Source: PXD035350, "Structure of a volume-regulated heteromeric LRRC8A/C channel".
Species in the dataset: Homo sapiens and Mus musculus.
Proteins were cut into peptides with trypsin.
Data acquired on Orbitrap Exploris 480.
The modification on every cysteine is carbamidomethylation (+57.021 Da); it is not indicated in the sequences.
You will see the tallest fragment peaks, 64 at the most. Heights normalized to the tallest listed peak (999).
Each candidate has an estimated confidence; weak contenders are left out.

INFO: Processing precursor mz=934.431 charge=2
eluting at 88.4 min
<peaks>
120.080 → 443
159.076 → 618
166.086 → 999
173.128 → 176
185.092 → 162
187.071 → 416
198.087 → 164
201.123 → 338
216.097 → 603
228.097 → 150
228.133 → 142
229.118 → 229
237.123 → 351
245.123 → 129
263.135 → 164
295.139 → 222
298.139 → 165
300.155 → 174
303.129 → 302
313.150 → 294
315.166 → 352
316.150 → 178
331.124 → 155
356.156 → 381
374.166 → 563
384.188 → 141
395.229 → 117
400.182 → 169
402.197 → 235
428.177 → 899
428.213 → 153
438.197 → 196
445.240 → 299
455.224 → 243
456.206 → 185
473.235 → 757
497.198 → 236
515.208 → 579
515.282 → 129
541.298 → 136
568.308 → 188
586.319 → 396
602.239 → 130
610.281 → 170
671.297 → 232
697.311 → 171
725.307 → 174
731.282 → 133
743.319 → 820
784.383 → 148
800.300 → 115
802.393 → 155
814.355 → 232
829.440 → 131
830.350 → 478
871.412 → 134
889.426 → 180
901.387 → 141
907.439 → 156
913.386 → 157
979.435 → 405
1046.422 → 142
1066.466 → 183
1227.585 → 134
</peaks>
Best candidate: ASSQVLSESPSQDSLDAF
Probability: 90%
Modified residues: none
Explained intensity: 59%
Cleavages seen: 8 of 17
Protein's organism: Homo sapiens
Precursor neutral mass: 1866.847 Da
Termini: one end was not made by the enzyme
Residues whose order the peaks leave open: A1-S2, S3-Q4, S7-E8, P10-D16
Peak labels: 120.080 F immonium; 159.076 b2; 166.086 y1; 228.097 b3-H2O; 237.123 y2; 295.139 int(PSQ-H2O); 298.139 int(DSL-H2O); 300.155 int(LDA); 303.129 int(SSQ); 313.150 int(PSQ); 315.166 int(SQV); 316.150 int(DSL); 331.124 int(SQD); 356.156 b4-H2O; 374.166 b4; 400.182 int(SPSQ); 402.197 int(SSQV); 428.177 int(PSQD); 445.240 a5; 455.224 b5-H2O; 456.206 b5-NH3; 473.235 b5; 515.208 int(PSQDS); 568.308 b6-H2O; 586.319 b6; 784.383 b8-H2O; 802.393 b8; 871.412 b9-H2O; 889.426 b9; 979.435 y9; 1066.466 y10